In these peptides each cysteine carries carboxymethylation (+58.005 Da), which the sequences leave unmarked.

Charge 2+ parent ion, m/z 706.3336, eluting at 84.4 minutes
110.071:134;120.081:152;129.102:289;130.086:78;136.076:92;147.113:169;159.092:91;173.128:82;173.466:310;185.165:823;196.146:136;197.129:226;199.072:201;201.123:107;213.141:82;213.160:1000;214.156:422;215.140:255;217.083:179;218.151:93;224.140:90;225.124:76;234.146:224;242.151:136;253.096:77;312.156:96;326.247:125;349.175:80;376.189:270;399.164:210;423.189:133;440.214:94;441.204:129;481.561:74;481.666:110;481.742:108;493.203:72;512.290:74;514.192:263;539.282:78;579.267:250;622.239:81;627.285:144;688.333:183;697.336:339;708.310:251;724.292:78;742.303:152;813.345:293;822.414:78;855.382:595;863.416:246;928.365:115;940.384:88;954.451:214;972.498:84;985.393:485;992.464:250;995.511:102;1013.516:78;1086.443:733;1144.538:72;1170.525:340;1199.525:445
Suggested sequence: QLSEVFETEDSK
Match confidence: high
Elemental formula: C60H94N14O25 | Error: +0.8 ppm | Backbone bonds with an ion: 8 of 11 | Protein match: Cell division cycle-associated protein 3 (CDCA3, Q99618) | Species: Homo sapiens | Residues whose order the peaks leave open: Q1-L2, S3-E4, T8-E9
Identified fragments: 855.382 y7 | 214.156 a2 | 1170.525 y10 | 697.336 p-H2O^2 | 129.102 y1-H2O | 376.189 internal-EVF | 708.310 y6 | 579.267 y5 | 234.146 y2 | 954.451 y8 | 147.113 y1 | 120.081 Imm-F | 242.151 b2 | 441.204 b4-NH3 | 312.156 b3-NH3 | 440.214 b4-H2O | 224.140 b2-H2O | 349.175 y3 | 130.086 y1-NH3 | 539.282 b5-H2O | 225.124 b2-NH3

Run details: The sample comes from Homo sapiens. Digestion of the proteins employed trypsin. The instrument was Orbitrap Fusion.